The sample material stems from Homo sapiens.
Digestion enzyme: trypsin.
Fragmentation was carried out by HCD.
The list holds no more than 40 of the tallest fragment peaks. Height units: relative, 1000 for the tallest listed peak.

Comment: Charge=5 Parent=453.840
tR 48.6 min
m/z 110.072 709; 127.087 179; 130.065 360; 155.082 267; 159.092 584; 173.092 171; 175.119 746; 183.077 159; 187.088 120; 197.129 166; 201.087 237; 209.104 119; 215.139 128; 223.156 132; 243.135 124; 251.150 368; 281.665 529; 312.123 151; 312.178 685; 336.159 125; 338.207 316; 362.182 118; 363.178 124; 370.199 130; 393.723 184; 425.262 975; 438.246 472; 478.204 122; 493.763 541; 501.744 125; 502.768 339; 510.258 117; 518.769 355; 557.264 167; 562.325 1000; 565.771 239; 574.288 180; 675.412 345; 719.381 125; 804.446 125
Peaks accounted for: 175.119 [y1 +R], 312.178 [y2 +H], 425.262 [y3 +L], 562.325 [y4 +H], 281.665 [y4^2], 675.412 [y5 +I], 338.207 [y5^2], 804.446 [y6 +E], 438.246 [y7^2 +A], 502.768 [y8^2 +E], 155.082 [b2 +GP], 363.178 [b4 +AH], 478.204 [b5 +D], 719.381 [b7 +KL], 510.258 [b9^2 +WN], 574.288 [b10^2 +Q], 393.723 [y6-18^2], 493.763 [y8-18^2], 501.744 [b9-17^2], 565.771 [b10-17^2], 127.087 [a2], 173.092 [int EA-28], 183.077 [int EA-18], 201.087 [int EA], 209.104 [int AH], 215.139 [int LE-28], 223.156 [int IH-28], 243.135 [int LE], 251.150 [int IH], 110.072 [imm H], 159.092 [imm W]
Best hit: GPAHDKLWNQLEAEIHLHR at M+1 - probable, 90%
Formula: C101H154N32O28; Protein: Golgi-associated PDZ and coiled-coil motif-containing protein (GOPC, Q9HD26); Organism: Homo sapiens; Neutral mass: 2264.164 Da (M+1 peak); Order not shown by the fragments: G1-P2, A3-H4, K6-L7, W8-N9